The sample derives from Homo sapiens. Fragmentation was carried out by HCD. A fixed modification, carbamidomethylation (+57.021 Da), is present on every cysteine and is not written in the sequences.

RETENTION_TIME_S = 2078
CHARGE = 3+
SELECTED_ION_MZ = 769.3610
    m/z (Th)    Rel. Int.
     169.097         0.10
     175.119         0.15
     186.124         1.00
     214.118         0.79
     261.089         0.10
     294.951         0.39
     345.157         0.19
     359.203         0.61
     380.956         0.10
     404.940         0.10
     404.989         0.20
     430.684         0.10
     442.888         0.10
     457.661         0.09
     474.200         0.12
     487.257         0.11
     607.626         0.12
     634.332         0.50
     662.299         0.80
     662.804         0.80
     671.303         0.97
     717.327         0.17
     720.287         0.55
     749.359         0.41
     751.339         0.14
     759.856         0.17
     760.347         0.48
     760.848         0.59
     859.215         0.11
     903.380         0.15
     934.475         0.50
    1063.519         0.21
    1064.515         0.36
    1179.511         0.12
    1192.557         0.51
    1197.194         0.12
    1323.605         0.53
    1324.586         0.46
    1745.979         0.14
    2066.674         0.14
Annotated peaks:
* 175.12 = y_1
* 359.20 = y_3
* 487.26 = y_4
* 634.33 = y_5
* 749.36 = y_6
* 934.48 = y_8
* 1063.52 = y_9
* 1192.56 = y_10
* 1323.61 = y_11
* 662.30 = y_11++
* 759.86 = y_13-H2O++
* 760.35 = y_13-NH3++
* 214.12 = a_2
* 186.12 = internal-GK
* 261.09 = internal-ME
* 345.16 = internal-NVM
* 474.20 = internal-NVME
* 662.80 = y_11++ iso1
* 760.85 = y_13-NH3++ iso1
Peptide: [+43.0058]-TPNEERNVMEEGKDFQPSR
Est. probability: 0.90
Modified residues: carbamylation on the N-terminus
Chemical formula: C94H148N30O36S
Monoisotopic mass: 2305.0393 Da
Bond coverage: 9 of 18
Source protein: Coatomer subunit beta' (COPB2, P35606)
Species: Homo sapiens
Precursor neutral mass: 2305.061 Da
Order not shown by the fragments: T1-V8, G12-K13, P17-S18